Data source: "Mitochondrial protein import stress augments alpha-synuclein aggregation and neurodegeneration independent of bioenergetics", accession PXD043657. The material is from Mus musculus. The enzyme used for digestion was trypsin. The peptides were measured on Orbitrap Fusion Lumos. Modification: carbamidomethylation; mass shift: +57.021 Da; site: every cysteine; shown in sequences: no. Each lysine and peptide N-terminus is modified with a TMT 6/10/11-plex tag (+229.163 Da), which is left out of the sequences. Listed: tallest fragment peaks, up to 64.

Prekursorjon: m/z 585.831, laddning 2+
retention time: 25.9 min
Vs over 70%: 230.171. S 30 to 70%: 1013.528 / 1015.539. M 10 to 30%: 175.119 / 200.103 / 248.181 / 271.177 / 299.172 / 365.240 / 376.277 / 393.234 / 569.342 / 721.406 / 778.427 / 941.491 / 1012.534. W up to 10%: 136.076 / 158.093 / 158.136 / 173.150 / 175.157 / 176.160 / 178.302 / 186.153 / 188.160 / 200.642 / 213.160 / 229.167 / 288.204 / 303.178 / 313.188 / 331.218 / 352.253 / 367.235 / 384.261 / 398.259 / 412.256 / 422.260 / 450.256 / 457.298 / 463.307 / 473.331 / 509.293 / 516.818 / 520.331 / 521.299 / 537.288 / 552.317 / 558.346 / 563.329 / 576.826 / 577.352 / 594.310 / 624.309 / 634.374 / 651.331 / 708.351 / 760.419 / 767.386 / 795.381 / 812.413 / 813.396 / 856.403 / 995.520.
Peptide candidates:
* YGSGGGSK (99%)
Modifications: only the fixed ones; Chemical formula: C45[13C]8H85N11[15N]2O16; Monoisotopic mass: 1169.6446 Da; Bond coverage: 7 of 7; Protein match: Keratin, type II cytoskeletal 2 epidermal (KRT2, P35908); Position in protein: 573-580; Organism: Homo sapiens; Observed mass: 1169.647 Da; Residues the ladder does not order: none
Labelled peaks: 376.28 (y1), 463.31 (y2), 520.33 (y3), 577.35 (y4), 634.37 (y5), 721.41 (y6), 778.43 (y7), 393.23 (b1), 450.26 (b2), 537.29 (b3), 594.31 (b4), 651.33 (b5), 708.35 (b6), 795.38 (b7), 760.42 (y7-H2O), 365.24 (a1), 422.26 (a2), 509.29 (a3), 767.39 (a7), 576.83 (precursor-H2O(2+)), 136.08 (imm(Y)), 230.17 (tag ion)